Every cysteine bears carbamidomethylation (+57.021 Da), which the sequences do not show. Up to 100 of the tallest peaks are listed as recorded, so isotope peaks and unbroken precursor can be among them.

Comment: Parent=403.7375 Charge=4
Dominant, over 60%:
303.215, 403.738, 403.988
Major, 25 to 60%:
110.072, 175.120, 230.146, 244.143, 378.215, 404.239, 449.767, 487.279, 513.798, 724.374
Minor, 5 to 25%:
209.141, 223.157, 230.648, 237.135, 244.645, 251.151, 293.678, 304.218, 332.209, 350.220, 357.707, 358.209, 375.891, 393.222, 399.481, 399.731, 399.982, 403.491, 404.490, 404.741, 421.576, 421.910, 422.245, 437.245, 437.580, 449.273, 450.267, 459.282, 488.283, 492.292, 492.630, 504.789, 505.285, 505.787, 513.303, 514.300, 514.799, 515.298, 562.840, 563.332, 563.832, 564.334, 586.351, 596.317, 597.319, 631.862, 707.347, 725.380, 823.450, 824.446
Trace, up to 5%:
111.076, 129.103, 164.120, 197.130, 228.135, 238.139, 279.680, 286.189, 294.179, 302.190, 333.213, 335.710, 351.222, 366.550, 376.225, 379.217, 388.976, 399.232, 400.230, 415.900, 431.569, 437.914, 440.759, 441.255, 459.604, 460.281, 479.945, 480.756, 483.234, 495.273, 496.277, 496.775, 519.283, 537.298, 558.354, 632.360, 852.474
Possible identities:
1) HVLHVQLNRPN[+0.9840]KR 0.98
Modifications: deamidation on N11
Elemental formula: C70H118N26O18
Calculated monoisotopic mass: 1610.9117 Da
Error: +5.7 ppm
Share of listed intensity explained: 80%
Protein match: Delta(3,5)-Delta(2,4)-dienoyl-CoA isomerase, mitochondrial (ECH1, Q13011)
Location: 66-78
Taxon: Homo sapiens
Residues the ladder does not order: N8-R9, P10-N11
Assigned peaks:
110.072  H immonium
111.076  H immonium M+1
175.120  y1+
209.141  a2+
223.157  internal-LH-CO
228.135  internal-VQ
237.135  b2+
238.139  b2+ M+1
244.143  b4++
244.645  b4++ M+1
251.151  internal-LH
286.189  y2-NH3+
293.678  b5++
294.179  b5++ M+1
303.215  y2+
304.218  y2+ M+1
332.209  b3-H2O+
333.213  b3-H2O+ M+1
350.220  b3+
351.222  b3+ M+1
357.707  b6++
358.209  b6++ M+1
366.550  b9+++
375.891  y9+++
376.225  y9+++ M+1
393.222  y6++
399.232  precursor-H2O++++
399.481  precursor-NH3++++
399.731  precursor-NH3++++ M+1
399.982  precursor-NH3++++ M+2
400.230  y3-H2O+
403.738  precursor++++
403.988  precursor++++ M+1
404.239  precursor++++ M+2
404.490  precursor++++ M+3
421.576  y10+++
421.910  y10+++ M+1
422.245  y10+++ M+2
437.245  b11+++
437.580  b11+++ M+1
437.914  b11+++ M+2
449.767  y7++
450.267  y7++ M+1
459.282  a4+
479.945  b12+++
483.234  internal-NRPN[+0.9840]
487.279  b4+
488.283  b4+ M+1
492.292  y12+++
492.630  y12+++ M+1
505.285  y8-NH3++
505.787  y8-NH3++ M+1
513.798  y8++
514.300  y8++ M+1
514.799  y8++ M+2
515.298  y8++ M+3
558.354  a5+
563.332  y9++
563.832  y9++ M+1
564.334  y9++ M+2
586.351  b5+
631.862  y10++
632.360  y10++ M+1

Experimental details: The sample was taken from Homo sapiens. The enzyme used for digestion was trypsin. Fragment ions were generated by HCD.